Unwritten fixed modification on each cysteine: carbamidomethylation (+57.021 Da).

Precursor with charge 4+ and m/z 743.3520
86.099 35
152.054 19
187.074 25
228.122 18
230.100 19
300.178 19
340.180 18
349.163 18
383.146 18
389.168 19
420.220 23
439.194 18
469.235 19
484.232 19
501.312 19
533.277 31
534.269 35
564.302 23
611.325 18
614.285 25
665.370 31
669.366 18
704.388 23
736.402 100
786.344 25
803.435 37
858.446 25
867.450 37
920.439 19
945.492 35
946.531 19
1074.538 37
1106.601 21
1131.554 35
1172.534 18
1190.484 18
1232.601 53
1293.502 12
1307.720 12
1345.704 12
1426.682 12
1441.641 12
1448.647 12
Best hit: DHVSILAMNEDEAEALTGESDPLLASDK, probable
Molecular formula: C124H200N32O50S
Bond coverage: 10 of 27
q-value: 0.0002
Order not shown by the fragments: D1-S4, N9-A15, D21-K28
Peak annotations:
immonium L/I	86.10
internal GE	187.07
b4	439.19
b5-18	534.27
b6	665.37
b7	736.40
y8	858.45
b8	867.45
b17^2	920.44
y9	945.49
y10	1074.54
y11	1131.55
y12	1232.60
y13	1345.70

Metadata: The sample was prepared from Escherichia coli. The sample: extract: phosphopeptide enrichment. Protease for the digest: trypsin. Instrument: TripleTOF 5600.